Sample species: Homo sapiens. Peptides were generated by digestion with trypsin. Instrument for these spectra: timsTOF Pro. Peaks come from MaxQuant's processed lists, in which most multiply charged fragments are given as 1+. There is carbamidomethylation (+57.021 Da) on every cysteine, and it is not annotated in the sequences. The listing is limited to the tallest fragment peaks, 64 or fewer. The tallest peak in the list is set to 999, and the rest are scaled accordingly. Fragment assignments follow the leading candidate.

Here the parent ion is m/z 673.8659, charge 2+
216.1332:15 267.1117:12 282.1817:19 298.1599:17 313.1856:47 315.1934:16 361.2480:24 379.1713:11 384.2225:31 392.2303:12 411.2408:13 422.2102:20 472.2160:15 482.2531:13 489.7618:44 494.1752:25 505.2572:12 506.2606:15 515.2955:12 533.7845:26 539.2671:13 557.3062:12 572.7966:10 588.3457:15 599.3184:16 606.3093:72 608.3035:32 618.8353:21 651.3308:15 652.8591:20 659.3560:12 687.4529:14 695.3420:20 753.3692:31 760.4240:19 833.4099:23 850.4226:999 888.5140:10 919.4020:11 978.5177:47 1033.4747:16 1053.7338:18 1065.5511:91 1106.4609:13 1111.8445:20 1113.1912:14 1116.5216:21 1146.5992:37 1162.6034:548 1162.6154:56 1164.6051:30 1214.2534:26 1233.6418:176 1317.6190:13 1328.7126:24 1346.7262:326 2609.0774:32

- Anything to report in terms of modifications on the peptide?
  Modifications to report: none.

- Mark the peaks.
  y4 at 505.2572, y5 at 606.3093, y6 at 753.3692, y7 at 850.4226, y8 at 978.5177, y8++ at 489.7618, y9 at 1065.5511, y10 at 1162.6034, y11 at 1233.6418, b3 at 282.1817, y10-H2O++ at 572.7966, prec at 1346.7262, internal SK at 216.1332, internal PSK at 313.1856, internal APSK at 384.2225, internal PSKPF at 557.3062

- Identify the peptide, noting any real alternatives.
  #1 LAPSKPFTGCIR (confidence 99%)